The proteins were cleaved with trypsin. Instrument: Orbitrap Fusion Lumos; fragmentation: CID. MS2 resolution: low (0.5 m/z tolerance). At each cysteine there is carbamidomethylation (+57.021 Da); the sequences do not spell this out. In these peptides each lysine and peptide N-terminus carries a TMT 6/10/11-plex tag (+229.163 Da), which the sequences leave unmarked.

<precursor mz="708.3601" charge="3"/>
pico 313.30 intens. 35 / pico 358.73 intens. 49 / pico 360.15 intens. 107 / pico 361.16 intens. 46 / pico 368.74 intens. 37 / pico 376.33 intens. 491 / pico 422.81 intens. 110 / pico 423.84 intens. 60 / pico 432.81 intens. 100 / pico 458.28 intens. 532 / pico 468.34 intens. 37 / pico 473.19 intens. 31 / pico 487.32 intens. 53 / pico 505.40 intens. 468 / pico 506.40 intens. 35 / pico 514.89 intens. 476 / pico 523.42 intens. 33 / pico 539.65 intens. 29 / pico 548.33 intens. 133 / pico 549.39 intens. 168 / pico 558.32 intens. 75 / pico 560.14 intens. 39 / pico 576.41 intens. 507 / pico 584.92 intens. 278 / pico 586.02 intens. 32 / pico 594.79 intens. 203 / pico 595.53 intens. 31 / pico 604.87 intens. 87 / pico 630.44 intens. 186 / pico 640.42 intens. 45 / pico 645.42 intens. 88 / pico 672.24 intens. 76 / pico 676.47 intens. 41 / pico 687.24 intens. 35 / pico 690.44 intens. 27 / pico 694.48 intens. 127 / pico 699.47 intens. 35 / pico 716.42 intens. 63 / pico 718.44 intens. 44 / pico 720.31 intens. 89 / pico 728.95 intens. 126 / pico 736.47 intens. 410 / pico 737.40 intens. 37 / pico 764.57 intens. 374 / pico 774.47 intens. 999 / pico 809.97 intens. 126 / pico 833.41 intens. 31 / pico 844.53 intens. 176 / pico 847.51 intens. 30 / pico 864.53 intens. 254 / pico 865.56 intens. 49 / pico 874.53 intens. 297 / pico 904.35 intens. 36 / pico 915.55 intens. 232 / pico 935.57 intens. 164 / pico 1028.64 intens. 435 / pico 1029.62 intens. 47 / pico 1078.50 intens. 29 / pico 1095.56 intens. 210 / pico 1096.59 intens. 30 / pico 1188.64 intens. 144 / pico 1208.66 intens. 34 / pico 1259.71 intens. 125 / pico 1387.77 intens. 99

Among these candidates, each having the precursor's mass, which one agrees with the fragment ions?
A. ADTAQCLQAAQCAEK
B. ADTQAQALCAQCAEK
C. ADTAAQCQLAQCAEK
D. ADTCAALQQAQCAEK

Answer: B

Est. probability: 99%
Fragment assignments:
368.74 y4++
376.33 y1
422.81 b6++
432.81 y5++
458.28 b7++
468.34 y6++
487.32 y2-H2O
505.40 y2
506.40 y2 isotope
514.89 b8++
548.33 y7++
576.41 y3
594.79 b9++
604.87 y8++
630.44 b10++
640.42 y9++
645.42 b4
694.48 b11++
699.47 b5-NH3
716.42 b5
718.44 y4-H2O
736.47 y4
737.40 y4 isotope
774.47 b12++
809.97 b13++
844.53 b6
847.51 y5-NH3
864.53 y5
874.53 b14++
915.55 b7
935.57 y6
1028.64 b8
1029.62 b8 isotope
1095.56 y7
1096.59 y7 isotope
1188.64 b9
1208.66 y8
1259.71 b10
1387.77 b11